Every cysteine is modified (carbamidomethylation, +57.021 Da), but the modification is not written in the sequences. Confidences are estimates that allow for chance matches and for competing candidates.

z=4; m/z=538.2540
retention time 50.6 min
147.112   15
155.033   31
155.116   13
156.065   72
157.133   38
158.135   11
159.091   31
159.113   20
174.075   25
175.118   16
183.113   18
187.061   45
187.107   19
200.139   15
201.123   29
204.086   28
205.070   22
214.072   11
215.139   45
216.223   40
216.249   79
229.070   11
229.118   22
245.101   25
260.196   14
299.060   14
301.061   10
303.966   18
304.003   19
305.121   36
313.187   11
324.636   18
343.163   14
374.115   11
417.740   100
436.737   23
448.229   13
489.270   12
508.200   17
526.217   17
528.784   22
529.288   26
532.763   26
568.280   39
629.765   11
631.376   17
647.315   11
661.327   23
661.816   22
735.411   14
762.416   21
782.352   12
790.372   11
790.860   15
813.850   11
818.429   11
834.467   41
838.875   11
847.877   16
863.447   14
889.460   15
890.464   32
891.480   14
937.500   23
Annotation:
568.28 → y10^2+
159.09 → imm. W
201.12 → a2
532.76 → y9^2+
661.33 → y11^2+
229.12 → b2
175.12 → y1
847.88 → y14^2+
343.16 → b3
489.27 → y4
790.37 → y13^2+
838.88 → y14-18^2+
Candidate sequences:
  LDNLDEEWATEHAHQVSR, probability 0.99
Elemental formula: C91H136N28O33; Calculated monoisotopic mass: 2148.9825 Da; Explained intensity: 17%; Neutral mass: 2148.987 Da; Stretches of unproven order: L1-D2, T10-H14, Q15-S17

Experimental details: Species of origin: Bos taurus. Conditions of this sample: material: hypothalamic arcuate nucleus. The protease here was trypsin. The spectra come from Q Exactive HF, and fragmentation was by HCD.